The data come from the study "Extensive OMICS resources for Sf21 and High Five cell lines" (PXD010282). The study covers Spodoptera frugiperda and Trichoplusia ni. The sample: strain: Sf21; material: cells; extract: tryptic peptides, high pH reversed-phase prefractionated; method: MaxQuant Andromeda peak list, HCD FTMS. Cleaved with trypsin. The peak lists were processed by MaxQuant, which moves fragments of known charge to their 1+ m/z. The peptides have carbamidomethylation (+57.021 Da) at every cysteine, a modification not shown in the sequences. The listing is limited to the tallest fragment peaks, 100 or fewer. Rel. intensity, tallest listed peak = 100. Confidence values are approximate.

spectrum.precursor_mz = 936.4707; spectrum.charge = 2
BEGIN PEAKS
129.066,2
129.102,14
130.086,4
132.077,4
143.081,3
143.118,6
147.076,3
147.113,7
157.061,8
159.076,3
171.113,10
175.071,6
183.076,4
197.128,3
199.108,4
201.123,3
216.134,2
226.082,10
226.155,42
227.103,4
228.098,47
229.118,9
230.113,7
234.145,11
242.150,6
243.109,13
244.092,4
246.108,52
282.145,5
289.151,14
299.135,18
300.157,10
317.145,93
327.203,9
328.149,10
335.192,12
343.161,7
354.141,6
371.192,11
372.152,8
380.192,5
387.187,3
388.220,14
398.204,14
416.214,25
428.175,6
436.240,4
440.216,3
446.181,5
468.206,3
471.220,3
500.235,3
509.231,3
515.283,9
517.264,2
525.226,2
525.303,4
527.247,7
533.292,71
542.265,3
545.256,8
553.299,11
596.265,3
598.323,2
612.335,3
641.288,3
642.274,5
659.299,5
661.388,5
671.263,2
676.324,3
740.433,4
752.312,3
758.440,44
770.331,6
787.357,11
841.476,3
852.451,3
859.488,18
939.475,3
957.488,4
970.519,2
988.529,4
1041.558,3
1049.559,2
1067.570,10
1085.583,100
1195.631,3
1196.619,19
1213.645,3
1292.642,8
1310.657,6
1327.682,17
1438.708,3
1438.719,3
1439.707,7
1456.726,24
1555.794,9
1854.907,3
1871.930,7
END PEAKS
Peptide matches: {"SSAAVENQPETPKPTTSK": "99%"}
Mods: none
Precursor error: -0.2 ppm
Bonds covered: 16 of 17
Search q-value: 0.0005
Explained peaks: y10 1085.583; b4 317.145; y5 533.292; b3 246.108; b3-18 228.098; y7 758.440; int(PK) 226.155; b5 416.214; y13 1456.726; y11-17 1196.619; y8 859.488; b4-18 299.135; y12 1327.682; y1-18 129.102; a5 388.220; b5-18 398.204; a4 289.151; int(NQ) 243.109; y3 335.192; int(PETPK) 553.299; y2 234.145; int(AAVE) 371.192; b8 787.357; y10-18 1067.570; int(PET) 328.149; int(EN-18) 226.082; int(AVE) 300.157; int(AV) 171.113; y5-18 515.283; int(TPK) 327.203; int(VE) 229.118; y14 1555.794; b2-18 157.061; int(ENQ) 372.152; b6 545.256; int(SAA) 230.113; precursor 1871.930; y13-17 1439.707; y1 147.113; int(VEN) 343.161; b6-18 527.247; y12-17 1310.657; int(AAV) 242.150; int(AV-28) 143.118; b8-17 770.331; b2 175.071; int(ENQ-18) 354.141; int(AVE-18) 282.145; b7-17 642.274; b7 659.299; y6 661.388; y7-18 740.433; int(PE) 227.103; int(EN) 244.092; y9 988.529; y1-17 130.086; int(TP) 199.108; y4 436.240; int(PKPTT) 525.303; int(VENQ) 471.220; a2 147.076; int(AA) 143.081; int(PTTS) 387.187; b7-18 641.288; y11 1213.645; y13-18 1438.719; y8-18 841.476; int(SA) 159.076; y11-18 1195.631; int(PKPTTS) 612.335; int(VE-28) 201.123; y2-18 216.134; a6 517.264; y11-18^2 598.323; y9-18 970.519